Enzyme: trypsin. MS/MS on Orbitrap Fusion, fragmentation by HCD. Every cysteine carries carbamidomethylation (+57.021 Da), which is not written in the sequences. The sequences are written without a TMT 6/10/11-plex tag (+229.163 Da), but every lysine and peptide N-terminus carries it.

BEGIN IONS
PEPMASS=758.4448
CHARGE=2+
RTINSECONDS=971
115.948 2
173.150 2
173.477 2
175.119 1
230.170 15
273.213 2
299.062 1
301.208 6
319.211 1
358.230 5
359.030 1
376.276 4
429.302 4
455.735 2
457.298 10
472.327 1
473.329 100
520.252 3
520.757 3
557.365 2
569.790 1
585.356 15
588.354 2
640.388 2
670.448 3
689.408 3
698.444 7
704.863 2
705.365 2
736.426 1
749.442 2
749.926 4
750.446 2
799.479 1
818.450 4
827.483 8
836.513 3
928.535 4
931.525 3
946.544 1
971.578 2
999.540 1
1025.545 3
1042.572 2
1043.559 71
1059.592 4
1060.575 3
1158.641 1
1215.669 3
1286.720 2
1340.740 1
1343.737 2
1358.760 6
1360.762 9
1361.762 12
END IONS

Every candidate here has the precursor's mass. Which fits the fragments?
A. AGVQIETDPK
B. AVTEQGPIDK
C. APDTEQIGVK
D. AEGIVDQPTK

Option A: AGVQIETDPK. Matched b and y ion counts: 17 for A, 3 for B, 3 for C and 3 for D.

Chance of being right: 0.99
Explained peaks:
230.170 cleaved tag
273.213 a(1)
301.208 b(1)
358.230 b(2)
376.276 y(1)
429.302 a(3)
457.298 b(3)
473.329 y(2)
557.365 a(4)
585.356 b(4)
588.354 y(3)
670.448 a(5)
689.408 y(4)
698.444 b(5)
749.442 precursor-H2O++
749.926 precursor-NH3++
818.450 y(5)
827.483 b(6)
928.535 b(7)
931.525 y(6)
1025.545 b(8)-H2O
1042.572 y(7)-NH3
1043.559 b(8)
1059.592 y(7)
1158.641 y(8)
1215.669 y(9)